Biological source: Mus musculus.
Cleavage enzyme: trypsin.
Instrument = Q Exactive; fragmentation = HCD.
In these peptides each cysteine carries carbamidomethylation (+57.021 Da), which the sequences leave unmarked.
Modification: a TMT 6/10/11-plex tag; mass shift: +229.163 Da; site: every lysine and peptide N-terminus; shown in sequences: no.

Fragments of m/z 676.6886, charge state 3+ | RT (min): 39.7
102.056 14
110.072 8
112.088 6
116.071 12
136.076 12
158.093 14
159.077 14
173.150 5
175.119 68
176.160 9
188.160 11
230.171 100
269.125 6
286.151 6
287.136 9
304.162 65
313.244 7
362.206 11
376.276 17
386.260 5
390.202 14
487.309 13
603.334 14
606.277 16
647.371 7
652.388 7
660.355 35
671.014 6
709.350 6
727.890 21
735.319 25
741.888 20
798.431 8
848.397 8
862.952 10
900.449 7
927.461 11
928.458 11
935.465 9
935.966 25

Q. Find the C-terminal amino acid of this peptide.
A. R, that is, arginine.

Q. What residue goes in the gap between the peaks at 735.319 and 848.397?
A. The gap comes to 113.078. The residue that fits is leucine or isoleucine (L/I), residue mass 113.084.

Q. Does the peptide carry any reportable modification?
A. Negative.

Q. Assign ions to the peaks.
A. 175.119 = y1 +R, 304.162 = y2 +E, 709.350 = y5 +YIE, 647.371 = y8^2+ +IKN, 390.202 = b1 +C, 606.277 = b3 +SE, 735.319 = b4 +E, 848.397 = b5 +I, 603.334 = b6^2+ +K, 660.355 = b7^2+ +N, 741.888 = b8^2+ +Y, 798.431 = b9^2+ +I, 862.952 = b10^2+ +E, 158.093 = y1-NH3, 286.151 = y2-H2O, 287.136 = y2-NH3, 362.206 = a1, 671.014 = parent-NH3^3+, 102.056 = Imm-E, 112.088 = Imm-R-NH3, 136.076 = Imm-Y, 230.171 = tag ion

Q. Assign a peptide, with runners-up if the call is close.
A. CSEEIKNYIEER, probability 0.99

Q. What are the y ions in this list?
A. y1, y2, y5 and y8.

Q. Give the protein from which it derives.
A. Guanine nucleotide-binding protein G(I)/G(S)/G(O) subunit gamma-11 (Gng11, P61953), residues 36 to 47.

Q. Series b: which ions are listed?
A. b1, b3, b4, b5, b6, b7, b8, b9 and b10.

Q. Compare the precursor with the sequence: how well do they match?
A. Expected m/z 676.6873; deviation +2.0 ppm.